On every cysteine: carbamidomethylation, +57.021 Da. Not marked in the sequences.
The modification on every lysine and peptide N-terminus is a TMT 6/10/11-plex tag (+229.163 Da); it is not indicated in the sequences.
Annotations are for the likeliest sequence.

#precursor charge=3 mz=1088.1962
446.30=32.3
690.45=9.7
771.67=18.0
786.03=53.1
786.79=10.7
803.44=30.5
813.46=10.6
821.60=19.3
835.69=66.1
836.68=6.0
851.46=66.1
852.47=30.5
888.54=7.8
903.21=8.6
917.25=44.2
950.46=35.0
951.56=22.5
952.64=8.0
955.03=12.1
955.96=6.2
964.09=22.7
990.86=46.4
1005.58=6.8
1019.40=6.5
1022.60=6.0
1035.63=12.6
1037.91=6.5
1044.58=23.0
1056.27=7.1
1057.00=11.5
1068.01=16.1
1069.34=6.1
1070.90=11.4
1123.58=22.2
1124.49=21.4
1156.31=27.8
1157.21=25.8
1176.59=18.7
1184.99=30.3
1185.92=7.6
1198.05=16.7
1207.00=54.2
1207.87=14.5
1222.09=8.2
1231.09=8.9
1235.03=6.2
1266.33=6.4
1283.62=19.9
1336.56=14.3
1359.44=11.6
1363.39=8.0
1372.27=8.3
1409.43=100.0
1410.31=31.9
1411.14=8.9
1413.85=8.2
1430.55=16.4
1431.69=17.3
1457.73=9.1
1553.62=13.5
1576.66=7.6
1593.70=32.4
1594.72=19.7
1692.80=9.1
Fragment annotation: [(1409.43, "y22++"), (835.69, "b12++"), (851.46, "y6"), (1207.00, "b18++"), (786.03, "b11++"), (990.86, "b14++"), (917.25, "b13++"), (950.46, "b6"), (1593.70, "y12"), (446.30, "b2"), (803.44, "b5"), (852.47, "y6 isotope"), (1156.31, "b17++"), (964.09, "y15++"), (951.56, "b6 isotope"), (1123.58, "y9"), (1283.62, "y10"), (1594.72, "y12 isotope"), (1176.59, "b8"), (771.67, "y18+++"), (1431.69, "y11 isotope"), (1198.05, "b18-NH3++ or b18-H2O++"), (1430.55, "y11"), (1336.56, "b9"), (955.03, "y15-H2O++"), (1070.90, "b15++"), (690.45, "b4 or y16-H2O+++"), (1457.73, "y23-H2O++"), (1692.80, "y13"), (1372.27, "b21++"), (1576.66, "y12-NH3")]
Top candidate: TDPFIFPECPHVYFCGNTPSFGSK
P(correct): 99%
Alternative assignments: none in contention
Elemental formula: C145[13C]8H218N32[15N]2O41S2
Theoretical neutral mass: 3261.5669 Da
Bonds covered: 13 of 23
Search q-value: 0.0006
Source protein: DNA polymerase delta subunit 2 (POLD2, P49005)
Position in protein: 390-413
Species: Homo sapiens
Precursor neutral mass: 3261.567 Da
Residues the ladder does not order: T1-D2, P3-I5, P7-E8, P10-H11, G16-N17, P19-F21, G22-K24

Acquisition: The specimen is from Homo sapiens. Sample details: fraction: 18. Digestion enzyme: trypsin. Spectra from Orbitrap Fusion Lumos, fragmentation method CID. Low-resolution MS/MS; allow 0.5 m/z on fragment masses.